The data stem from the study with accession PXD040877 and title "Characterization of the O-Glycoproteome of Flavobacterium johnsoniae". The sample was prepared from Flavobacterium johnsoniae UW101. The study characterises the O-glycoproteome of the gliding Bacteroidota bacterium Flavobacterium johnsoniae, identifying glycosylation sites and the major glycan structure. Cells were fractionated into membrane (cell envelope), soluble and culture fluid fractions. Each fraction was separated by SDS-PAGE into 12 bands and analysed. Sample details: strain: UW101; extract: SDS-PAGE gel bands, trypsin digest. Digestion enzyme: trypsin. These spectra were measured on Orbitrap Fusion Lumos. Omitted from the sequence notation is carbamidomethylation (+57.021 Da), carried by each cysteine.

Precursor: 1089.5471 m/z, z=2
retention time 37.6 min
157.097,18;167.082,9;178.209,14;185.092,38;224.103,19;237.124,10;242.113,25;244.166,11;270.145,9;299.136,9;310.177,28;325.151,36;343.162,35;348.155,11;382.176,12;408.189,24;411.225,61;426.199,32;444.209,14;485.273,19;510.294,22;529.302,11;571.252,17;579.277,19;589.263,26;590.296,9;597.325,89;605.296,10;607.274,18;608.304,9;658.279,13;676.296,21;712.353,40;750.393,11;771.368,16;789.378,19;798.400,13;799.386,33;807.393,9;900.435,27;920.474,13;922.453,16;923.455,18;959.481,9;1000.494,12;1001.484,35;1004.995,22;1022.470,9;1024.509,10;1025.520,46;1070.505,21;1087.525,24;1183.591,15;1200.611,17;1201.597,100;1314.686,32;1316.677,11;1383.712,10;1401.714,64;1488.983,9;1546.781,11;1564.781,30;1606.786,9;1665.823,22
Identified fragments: y2 310.177 | y3 411.225 | y4 510.294 | y5 597.325 | y6 712.353 | y7 799.386 | y8 900.435 | y9 1001.484 | y11 1201.597 | y12 1314.686 | y13 1401.714 | y14 1564.781 | y15 1665.823 | y10-H2O 1070.505 | y11-H2O 1183.591 | y13-H2O 1383.712 | y14-H2O 1546.781 | b10-H2O 959.481 | internal-PS-CO 157.097 | internal-PS-H2O 167.082 | internal-PS 185.092 | internal-PSG-H2O 224.103 | internal-PSG 242.113 | internal-PSGT 343.162 | internal-PSGTT 444.209 | internal-PSGTTY 607.274
Match: GLPSGTTYSIISTTSN(deam)SVTYK, 99%
PTMs: deamidation on N16
Elemental formula: C95H152N22O36
Calculated monoisotopic mass: 2177.0740 Da
Share of listed intensity explained: 58%
Bonds covered: 13 of 20
Taxon: Flavobacterium johnsoniae
Precursor neutral mass: 2177.080 Da